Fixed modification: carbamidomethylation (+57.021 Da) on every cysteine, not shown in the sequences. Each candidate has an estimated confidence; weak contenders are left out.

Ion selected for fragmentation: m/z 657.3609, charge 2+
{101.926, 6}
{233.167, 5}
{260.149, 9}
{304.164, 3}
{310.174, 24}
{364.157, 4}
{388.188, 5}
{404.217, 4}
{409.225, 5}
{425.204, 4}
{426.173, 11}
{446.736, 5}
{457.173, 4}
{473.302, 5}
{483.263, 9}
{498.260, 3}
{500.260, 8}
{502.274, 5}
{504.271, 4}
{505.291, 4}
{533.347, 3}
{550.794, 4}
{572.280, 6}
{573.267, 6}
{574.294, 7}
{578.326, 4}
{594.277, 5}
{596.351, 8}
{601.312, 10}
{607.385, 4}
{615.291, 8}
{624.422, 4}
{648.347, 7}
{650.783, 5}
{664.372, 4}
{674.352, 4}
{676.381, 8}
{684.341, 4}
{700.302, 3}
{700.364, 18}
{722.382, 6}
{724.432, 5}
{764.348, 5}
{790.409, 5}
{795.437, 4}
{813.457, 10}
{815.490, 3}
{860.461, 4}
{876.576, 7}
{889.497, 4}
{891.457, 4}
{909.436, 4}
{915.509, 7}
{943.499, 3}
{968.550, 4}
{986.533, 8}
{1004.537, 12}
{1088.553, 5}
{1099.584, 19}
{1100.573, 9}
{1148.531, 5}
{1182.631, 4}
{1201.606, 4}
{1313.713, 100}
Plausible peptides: {"ITNATLKFDYK": "99%"}
Modified residues: none
Chemical formula: C61H96N14O18
Bond coverage: 6 of 10
Protein: T9SS C-terminal target domain-containing protein (D1632_03715, A0A3M7LG42)
Residues: 99-109
Organism: Chryseobacterium nematophagum
Residues whose order the peaks leave open: I1-T2, N3-T5, Y10-K11
Ions assigned:
- 310.174: y(2)
- 425.204: y(3)
- 483.263: b(5)-18
- 572.280: y(4)
- 596.351: b(6)-18
- 648.347: precursor-18(2+)
- 700.364: y(5)
- 724.432: b(7)-18
- 795.437: y(6)-18
- 813.457: y(6)
- 889.497: b(8)
- 986.533: b(9)-18
- 1004.537: b(9)
- 1099.584: y(9)
- 1182.631: y(10)-18
- 1313.713: precursor

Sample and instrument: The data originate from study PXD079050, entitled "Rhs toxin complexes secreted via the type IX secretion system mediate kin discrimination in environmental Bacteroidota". The biological source of the sample is Chryseobacterium nematophagum. Digestion: trypsin. Instrument | timsTOF HT.